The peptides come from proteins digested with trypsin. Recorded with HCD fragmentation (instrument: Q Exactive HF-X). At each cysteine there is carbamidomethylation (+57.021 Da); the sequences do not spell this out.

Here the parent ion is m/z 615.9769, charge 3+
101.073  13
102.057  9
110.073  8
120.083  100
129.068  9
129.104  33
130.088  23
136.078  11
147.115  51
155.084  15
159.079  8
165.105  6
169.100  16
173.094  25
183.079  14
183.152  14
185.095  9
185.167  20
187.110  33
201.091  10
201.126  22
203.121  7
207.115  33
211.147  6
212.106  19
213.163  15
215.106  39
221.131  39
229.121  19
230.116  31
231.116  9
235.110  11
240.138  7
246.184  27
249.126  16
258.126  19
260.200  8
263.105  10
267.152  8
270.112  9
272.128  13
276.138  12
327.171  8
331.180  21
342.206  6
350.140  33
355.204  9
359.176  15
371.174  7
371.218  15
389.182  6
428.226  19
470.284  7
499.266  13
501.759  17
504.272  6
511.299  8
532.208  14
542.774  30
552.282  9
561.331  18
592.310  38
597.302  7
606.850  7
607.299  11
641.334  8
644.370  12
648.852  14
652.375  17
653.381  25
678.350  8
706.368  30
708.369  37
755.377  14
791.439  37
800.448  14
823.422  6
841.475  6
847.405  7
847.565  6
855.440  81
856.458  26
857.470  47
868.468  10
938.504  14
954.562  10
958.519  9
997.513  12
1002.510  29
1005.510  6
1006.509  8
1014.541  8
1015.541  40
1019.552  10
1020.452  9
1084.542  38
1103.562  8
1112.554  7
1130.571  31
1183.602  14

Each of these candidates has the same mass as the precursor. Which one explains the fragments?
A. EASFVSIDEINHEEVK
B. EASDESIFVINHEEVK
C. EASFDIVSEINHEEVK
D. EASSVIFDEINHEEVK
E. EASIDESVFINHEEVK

The answer is C.

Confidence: near certain, 99%
Interpreted peaks:
a_1: 102.057
imm(H): 110.073
imm(F): 120.083
y_1-H2O: 129.104
y_1-NH3: 130.088
y_1: 147.115
a_2: 173.094
b_2-H2O: 183.079
b_2: 201.091
y_2: 246.184
b_3-H2O: 270.112
internal SFD: 350.140
y_4: 504.272
b_5-H2O: 532.208
y_9++: 542.774
y_10++: 592.310
y_5: 641.334
y_11++: 648.852
y_12++: 706.368
y_6: 755.377
y_14++: 823.422
y_7: 868.468
y_8: 997.513
y_9: 1084.542
y_10: 1183.602
Another precursor seems to contribute: GATFFM(ox)SDLVK [z=2] - b_2 129.068, b_3 230.116, y_5 561.331, y_6 708.369, y_7 855.440, y_8 1002.510, y_9 1103.562